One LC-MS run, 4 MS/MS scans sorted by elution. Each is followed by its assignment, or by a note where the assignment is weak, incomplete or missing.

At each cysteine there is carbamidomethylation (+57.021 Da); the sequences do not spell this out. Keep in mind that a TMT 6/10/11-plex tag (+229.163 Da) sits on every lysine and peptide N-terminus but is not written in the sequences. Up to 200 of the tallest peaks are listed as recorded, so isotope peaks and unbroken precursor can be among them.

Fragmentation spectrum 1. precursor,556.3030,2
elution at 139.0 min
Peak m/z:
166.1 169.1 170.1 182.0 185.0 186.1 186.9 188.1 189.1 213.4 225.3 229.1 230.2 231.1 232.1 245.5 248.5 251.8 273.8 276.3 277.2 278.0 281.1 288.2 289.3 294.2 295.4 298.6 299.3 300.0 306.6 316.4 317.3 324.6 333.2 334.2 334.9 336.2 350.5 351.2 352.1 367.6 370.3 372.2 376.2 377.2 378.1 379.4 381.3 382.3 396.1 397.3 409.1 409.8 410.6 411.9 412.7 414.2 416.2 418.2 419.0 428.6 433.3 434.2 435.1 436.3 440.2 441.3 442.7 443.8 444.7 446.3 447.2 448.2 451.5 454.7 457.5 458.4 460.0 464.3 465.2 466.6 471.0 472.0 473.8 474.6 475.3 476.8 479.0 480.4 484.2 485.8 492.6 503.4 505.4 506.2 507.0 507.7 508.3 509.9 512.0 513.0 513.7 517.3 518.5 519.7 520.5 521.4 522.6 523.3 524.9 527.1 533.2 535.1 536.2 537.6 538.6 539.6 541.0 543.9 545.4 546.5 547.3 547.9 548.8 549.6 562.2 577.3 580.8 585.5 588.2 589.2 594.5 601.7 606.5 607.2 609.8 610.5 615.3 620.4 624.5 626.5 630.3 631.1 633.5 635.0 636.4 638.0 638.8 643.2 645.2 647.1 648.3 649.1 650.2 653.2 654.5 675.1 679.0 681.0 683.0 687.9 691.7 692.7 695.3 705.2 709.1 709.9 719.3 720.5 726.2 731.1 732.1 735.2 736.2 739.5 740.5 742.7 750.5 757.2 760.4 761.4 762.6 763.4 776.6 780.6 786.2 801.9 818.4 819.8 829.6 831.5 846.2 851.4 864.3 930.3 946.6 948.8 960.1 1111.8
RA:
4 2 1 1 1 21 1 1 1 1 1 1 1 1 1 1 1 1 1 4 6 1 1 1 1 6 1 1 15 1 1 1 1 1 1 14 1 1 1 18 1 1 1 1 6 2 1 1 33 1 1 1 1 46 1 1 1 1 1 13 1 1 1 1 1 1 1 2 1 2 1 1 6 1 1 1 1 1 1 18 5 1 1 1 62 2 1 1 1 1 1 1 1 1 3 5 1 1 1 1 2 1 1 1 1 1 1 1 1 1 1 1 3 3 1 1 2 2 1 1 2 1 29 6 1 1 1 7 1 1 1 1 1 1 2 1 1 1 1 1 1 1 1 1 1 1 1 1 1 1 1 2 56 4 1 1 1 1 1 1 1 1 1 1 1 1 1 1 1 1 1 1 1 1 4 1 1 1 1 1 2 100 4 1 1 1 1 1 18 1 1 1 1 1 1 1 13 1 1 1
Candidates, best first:
1. FEAALGQF	near certain, 99%
Elemental formula: C50[13C]4H79N10[15N]O14
Taxon: Paratrimastix pyriformis
Cleavage: one end was not made by the enzyme
Ions assigned: 166.1: y1, 276.3: y2-H2O, 277.2: y2-NH3, 294.2: y2, 334.2: y3-NH3, 351.2: y3, 352.1: y3 13C, 447.2: y4-NH3, 448.2: y4-NH3 13C, 464.3: y4, 465.2: y4 13C, 506.2: b2, 547.3: precursor-H2O^2, 577.3: b3, 648.3: b4, 649.1: b4 13C, 761.4: b5, 818.4: b6, 946.6: b7

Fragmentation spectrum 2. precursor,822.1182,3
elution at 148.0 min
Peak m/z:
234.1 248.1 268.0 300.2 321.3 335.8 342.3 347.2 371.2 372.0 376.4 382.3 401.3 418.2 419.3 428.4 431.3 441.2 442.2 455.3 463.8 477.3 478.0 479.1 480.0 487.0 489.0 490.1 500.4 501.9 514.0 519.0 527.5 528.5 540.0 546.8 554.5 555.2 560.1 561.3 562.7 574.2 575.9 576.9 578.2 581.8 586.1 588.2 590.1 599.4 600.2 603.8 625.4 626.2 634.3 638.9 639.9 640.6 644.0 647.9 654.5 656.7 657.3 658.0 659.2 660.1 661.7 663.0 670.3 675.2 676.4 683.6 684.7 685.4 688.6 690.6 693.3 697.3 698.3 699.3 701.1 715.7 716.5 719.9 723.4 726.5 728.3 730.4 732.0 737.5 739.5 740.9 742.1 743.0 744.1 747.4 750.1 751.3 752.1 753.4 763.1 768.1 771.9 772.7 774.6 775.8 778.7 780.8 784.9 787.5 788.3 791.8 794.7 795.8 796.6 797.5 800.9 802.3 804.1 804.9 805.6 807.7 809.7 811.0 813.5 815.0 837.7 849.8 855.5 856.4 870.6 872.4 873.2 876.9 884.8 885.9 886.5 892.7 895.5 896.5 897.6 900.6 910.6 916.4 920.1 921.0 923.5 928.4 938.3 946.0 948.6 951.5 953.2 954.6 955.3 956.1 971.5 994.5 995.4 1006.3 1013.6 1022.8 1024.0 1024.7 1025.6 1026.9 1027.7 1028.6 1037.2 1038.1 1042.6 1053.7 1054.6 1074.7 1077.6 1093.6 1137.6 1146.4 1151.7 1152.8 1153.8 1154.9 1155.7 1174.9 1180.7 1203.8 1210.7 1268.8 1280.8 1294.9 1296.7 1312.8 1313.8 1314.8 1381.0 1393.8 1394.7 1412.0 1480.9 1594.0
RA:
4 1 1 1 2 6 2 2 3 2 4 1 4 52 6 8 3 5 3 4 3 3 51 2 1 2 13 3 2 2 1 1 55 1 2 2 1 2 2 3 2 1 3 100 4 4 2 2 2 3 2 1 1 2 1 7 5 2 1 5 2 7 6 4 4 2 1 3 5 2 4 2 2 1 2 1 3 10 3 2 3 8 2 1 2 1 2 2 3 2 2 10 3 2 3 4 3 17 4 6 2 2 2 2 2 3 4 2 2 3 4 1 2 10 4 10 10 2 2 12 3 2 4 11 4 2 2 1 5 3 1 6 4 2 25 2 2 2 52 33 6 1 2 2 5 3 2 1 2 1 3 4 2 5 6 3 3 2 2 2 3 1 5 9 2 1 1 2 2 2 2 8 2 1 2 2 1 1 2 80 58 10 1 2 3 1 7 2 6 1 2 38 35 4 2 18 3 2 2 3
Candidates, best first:
1. AAQVAANVVVPPFVPSGAAAPSTN	near certain, 99%
Elemental formula: C108[13C]4H179N28[15N]O33
Taxon: Paratrimastix pyriformis
Cleavage: one end was not made by the enzyme
Ions assigned: 234.1: y2, 418.2: y4, 419.3: y4 13C, 478.0: b8^2 or y11-NH3^2, 527.5: b9^2, 576.9: b10^2, 599.4: b4, 600.2: b4 13C, 872.4: y10, 873.2: y10 13C, 954.6: b8, 971.5: y11, 1053.7: b9, 1054.6: b9 13C, 1152.8: b10, 1153.8: b10 13C, 1312.8: y14, 1313.8: y14 13C, 1393.8: y15-H2O, 1394.7: y15-H2O 13C

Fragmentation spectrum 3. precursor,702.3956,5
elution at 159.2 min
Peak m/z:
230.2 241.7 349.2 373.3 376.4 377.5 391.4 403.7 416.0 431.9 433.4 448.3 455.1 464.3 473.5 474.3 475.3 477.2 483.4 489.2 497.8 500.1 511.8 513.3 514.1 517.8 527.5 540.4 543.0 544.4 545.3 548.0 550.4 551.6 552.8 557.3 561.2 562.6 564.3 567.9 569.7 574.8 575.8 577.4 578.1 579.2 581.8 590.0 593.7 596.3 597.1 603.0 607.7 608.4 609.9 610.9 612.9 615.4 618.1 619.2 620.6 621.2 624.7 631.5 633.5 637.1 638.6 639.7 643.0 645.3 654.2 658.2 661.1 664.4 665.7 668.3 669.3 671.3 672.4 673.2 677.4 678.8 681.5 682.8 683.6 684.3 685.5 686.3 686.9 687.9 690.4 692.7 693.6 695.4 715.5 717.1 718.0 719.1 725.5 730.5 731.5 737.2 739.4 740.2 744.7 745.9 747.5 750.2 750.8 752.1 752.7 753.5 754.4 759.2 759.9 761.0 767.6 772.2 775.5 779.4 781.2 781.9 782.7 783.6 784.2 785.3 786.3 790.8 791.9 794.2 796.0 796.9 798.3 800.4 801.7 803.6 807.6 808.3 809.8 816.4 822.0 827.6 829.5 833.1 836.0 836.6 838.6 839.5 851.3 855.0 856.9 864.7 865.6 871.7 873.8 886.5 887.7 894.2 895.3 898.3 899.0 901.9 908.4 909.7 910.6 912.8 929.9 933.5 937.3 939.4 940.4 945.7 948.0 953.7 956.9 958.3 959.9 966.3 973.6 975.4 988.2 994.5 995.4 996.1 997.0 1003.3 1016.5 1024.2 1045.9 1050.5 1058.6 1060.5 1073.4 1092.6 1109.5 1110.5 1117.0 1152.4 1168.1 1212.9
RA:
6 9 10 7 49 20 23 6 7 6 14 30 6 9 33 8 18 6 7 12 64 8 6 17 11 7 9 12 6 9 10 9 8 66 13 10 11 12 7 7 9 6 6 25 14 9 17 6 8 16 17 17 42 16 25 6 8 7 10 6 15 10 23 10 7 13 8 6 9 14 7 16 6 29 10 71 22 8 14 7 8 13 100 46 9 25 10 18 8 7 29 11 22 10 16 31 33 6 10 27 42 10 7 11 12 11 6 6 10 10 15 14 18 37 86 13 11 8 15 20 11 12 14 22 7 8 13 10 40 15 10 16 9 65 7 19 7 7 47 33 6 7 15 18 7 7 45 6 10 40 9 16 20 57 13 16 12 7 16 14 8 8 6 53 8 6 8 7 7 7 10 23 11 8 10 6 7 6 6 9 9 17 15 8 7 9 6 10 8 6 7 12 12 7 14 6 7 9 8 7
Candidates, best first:
1. FYQINVDPNIALGSDLGVFLRPTQGSVK picked at isotope +1	near certain, 98%
Elemental formula: C155[13C]8H258N38[15N]2O45
Taxon: Paratrimastix pyriformis
Ions assigned: 349.2: a1, 376.4: y1, 473.5: y7^2, 475.3: y2, 540.4: b2, 551.6: y8^2, 668.3: b3, 669.3: b3 13C, 681.5: y10^2, 747.5: y5, 800.4: y21^3, 838.6: y22^3, 871.7: y23^3, 873.8: y14^2, 909.7: y24^3, 945.7: y16^2 or y7, 994.5: b6, 1024.2: b17^2, 1092.6: b7-NH3, 1109.5: b7, 1110.5: b7 13C

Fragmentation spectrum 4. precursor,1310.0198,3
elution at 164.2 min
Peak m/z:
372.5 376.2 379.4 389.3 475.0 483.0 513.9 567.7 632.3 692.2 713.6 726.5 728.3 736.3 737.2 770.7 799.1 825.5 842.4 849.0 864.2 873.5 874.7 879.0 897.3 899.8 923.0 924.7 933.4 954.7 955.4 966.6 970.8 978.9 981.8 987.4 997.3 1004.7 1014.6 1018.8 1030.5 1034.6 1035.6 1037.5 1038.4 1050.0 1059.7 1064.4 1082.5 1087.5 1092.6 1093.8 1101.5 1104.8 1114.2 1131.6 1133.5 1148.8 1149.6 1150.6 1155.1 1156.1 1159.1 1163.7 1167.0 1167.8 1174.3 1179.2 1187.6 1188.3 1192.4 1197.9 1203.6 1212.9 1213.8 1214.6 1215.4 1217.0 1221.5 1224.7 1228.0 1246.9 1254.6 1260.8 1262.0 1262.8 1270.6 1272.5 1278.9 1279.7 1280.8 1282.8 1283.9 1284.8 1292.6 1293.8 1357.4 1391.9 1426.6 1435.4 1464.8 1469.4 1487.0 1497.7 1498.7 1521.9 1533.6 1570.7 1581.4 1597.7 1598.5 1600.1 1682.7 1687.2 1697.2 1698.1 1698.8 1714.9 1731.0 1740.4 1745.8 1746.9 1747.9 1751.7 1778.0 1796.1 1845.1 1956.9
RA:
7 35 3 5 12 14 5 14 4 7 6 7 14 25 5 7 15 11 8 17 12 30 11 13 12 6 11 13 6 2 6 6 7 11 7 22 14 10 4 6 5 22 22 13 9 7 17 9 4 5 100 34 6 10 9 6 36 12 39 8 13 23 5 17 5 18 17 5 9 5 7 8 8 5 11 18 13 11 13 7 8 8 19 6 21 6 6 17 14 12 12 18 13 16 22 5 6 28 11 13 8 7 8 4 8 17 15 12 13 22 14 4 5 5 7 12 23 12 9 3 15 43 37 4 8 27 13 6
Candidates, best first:
1. AAN[Deamidated]PEIAGFNPDAVVVCQVPQLQMNPAEYVVK	long shot, 35%
2. AANPEIAGFN[Deamidated]PDAVVVCQVPQLQMNPAEYVVK	long shot, 30%
3. AANPEIAGFNPDAVVVCQVPQLQMN[Deamidated]PAEYVVK	long shot, 5%
Ions assigned for the first candidate: 376.2: y1, 873.5: y13^2, 897.3: b7, 923.0: y14^2, 954.7: b8, 978.9: b17^2, 1034.6: y7, 1101.5: b9, 1148.8: y8, 1187.6: a10, 1357.4: y22^2, 1498.7: b13, 1597.7: b14, 1598.5: b14 13C, 1745.8: y13, 1778.0: b16-H2O, 1796.1: b16, 1845.1: y14

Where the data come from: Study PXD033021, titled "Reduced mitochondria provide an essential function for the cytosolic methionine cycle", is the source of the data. The analysed material came from Paratrimastix pyriformis. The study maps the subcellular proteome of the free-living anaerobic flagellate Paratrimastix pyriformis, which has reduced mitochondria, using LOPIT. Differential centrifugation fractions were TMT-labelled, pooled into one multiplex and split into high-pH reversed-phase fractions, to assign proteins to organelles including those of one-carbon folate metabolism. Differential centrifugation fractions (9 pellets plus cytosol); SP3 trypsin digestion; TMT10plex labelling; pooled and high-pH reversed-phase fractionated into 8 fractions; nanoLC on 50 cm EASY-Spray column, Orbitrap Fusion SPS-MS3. Sample details: material: cells; tmt channels: differential centrifugation subcellular fractions (LOPIT). Digested with trypsin. These are CID spectra acquired on Orbitrap Fusion. Low-resolution MS/MS; allow 0.5 m/z on fragment masses.